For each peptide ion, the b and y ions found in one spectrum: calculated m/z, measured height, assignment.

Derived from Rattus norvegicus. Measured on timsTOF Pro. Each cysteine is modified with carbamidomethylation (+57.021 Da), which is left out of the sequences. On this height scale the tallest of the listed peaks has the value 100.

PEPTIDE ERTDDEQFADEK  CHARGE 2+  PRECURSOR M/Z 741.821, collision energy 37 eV
276.155 <100> y(2)+
391.182 <65> y(3)+
462.219 <60> y(4)+
617.253 <60> b(5)+
746.295 <69> b(6)+
866.389 <74> y(7)+
874.354 <29> b(7)+
1092.459 <83> b(9)+
1336.529 <33> b(11)+

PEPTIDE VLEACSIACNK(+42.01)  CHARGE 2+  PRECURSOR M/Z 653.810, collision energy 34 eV
213.160 <85> b(2)+
303.166 <61> y(2)+
342.202 <45> b(3)+
413.239 <32> b(4)+
463.197 <53> y(3)+
534.234 <100> y(4)+
573.270 <21> b(5)+
647.318 <35> y(5)+
660.302 <43> b(6)+
734.350 <27> y(6)+
773.386 <26> b(7)+
844.423 <30> b(8)+
894.381 <32> y(7)+
965.418 <21> y(8)+
1004.454 <12> b(9)+
1094.460 <11> y(9)+
1118.497 <11> b(10)+

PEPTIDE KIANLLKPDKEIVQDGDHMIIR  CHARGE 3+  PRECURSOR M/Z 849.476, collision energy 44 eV
540.350 <54> b(5)+
625.877 <71> b(11)++
653.434 <84> b(6)+
669.386 <36> y(5)+
682.419 <74> b(12)++
731.953 <73> b(13)++
777.409 <68> y(13)++
781.529 <31> b(7)+
841.435 <61> y(7)+
883.449 <75> y(15)++
947.496 <44> y(16)++
956.462 <19> y(8)+
1060.580 <46> y(18)++
1084.520 <81> y(9)+
1117.602 <50> y(19)++
1130.112 <62> b(20)++
1183.589 <100> y(10)+
1296.673 <23> y(11)+
1363.831 <50> b(12)+
1590.958 <45> b(14)+

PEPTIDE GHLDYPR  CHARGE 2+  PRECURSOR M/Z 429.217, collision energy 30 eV
272.172 <39> y(2)+
308.172 <46> b(3)+
423.199 <47> b(4)+
435.235 <54> y(3)+
550.262 <44> y(4)+
663.346 <100> y(5)+

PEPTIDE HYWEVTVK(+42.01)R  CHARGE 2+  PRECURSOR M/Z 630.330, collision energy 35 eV
301.130 <25> b(2)+
345.224 <11> y(2)+
444.293 <6> y(3)+
487.209 <13> b(3)+
545.341 <15> y(4)+
616.251 <16> b(4)+
644.409 <24> y(5)+
715.320 <12> b(5)+
773.452 <31> y(6)+
816.367 <8> b(6)+
915.436 <6> b(7)+
959.531 <100> y(7)+
1122.594 <17> y(8)+

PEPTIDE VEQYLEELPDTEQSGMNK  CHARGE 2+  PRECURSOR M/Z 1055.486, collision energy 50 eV
357.177 <60> b(3)+
449.218 <32> y(4)+
520.240 <76> b(4)+
536.250 <23> y(5)+
633.324 <55> b(5)+
762.367 <66> b(6)+
793.351 <23> y(7)+
891.409 <100> b(7)+
894.399 <11> y(8)+
1004.494 <66> b(8)+
1009.425 <34> y(9)+
1106.478 <66> y(10)+
1219.562 <51> y(11)+
1348.605 <64> y(12)+
1477.647 <57> y(13)+